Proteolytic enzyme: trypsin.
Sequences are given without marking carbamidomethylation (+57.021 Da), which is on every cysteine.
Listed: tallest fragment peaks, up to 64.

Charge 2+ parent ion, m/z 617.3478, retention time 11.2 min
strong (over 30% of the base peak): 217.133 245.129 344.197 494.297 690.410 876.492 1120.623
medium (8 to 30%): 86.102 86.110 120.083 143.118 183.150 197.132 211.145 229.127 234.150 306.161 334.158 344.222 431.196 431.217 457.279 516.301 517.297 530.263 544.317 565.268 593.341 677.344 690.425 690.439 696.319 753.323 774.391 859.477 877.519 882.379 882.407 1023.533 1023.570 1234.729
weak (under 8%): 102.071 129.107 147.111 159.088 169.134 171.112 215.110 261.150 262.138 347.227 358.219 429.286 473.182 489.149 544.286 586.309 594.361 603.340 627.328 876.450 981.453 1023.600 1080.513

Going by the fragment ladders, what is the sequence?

The precursor has m/z 617.3478 and charge 2+, which gives a neutral mass of 1232.681 Da.

Reading the y ions from the C-terminus, with water plus a proton (19.018) as the start:
y1 147.111: +128.093 = K
y3 347.227: +200.116 = a gap consistent with L/I + S, or T + V
y4 494.297: +147.070 = F
y6 690.425: +196.128 = a gap consistent with P + V
y7 876.492: +186.067 = W
y8 1023.570: +147.078 = F
y9 1120.623: +97.053 = P
Delta (MH+ - last y): 113.07 = L/I

With a proton (1.007) as the starting point, the b ladder from the N-terminus reads:
b2 211.145: +210.138 = a gap consistent with L/I + P
b3 358.219: +147.074 = F
b4 544.286: +186.067 = W

Partial sequence: LPFW(196.128 Da)F(200.116 Da)K. Mass does not tell L from I, so L stands for either.

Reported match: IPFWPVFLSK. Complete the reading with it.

Gap 196.128 -> PV (196.121)
Gap 200.116 -> LS (200.116)
The whole peptide comes to 1232.696 Da, against 1232.681 measured.

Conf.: secure, 99%
Assigned peaks: {"immonium F": 120.08, "y1": 147.11, "a2": 183.15, "b2": 211.15, "int(PVF)": 344.20, "y3": 347.23, "b3": 358.22, "int(PVFL)": 457.28, "y4": 494.30, "a4": 516.30, "b4": 544.29, "int(PVFLS)": 544.32, "int(PFWPV)": 627.33, "y6": 690.43, "y7-NH3": 859.48, "y7": 876.49, "y8": 1023.57, "y9": 1120.62}